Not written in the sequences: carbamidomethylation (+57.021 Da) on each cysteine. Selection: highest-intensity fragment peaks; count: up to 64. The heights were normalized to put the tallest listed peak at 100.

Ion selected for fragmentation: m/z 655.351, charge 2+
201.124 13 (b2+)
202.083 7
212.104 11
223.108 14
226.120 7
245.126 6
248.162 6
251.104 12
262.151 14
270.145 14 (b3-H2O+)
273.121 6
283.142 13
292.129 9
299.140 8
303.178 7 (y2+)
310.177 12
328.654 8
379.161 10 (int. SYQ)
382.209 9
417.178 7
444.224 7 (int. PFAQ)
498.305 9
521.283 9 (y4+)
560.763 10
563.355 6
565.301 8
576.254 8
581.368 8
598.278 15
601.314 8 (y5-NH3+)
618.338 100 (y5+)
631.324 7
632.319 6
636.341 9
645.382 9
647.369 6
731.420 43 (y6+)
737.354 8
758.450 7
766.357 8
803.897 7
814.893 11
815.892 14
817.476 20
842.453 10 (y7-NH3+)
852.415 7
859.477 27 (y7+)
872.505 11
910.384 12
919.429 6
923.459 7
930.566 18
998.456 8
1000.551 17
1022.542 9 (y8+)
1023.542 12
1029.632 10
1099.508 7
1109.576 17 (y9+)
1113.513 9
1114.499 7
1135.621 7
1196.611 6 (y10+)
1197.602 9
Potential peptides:
1) LSSYQLPFAQR 99%
Mods: none; Monoisotopic mass: 1308.6826 Da; Specificity: one end was not made by the enzyme; Stretches of unproven order: F8-A9, Q10-R11

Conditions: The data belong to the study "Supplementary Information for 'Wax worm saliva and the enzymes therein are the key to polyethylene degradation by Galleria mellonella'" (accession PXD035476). Species: Galleria mellonella. Sample details: material: saliva; time: larva; medium: beeswax. Digested with trypsin. Data were collected on Q Exactive HF.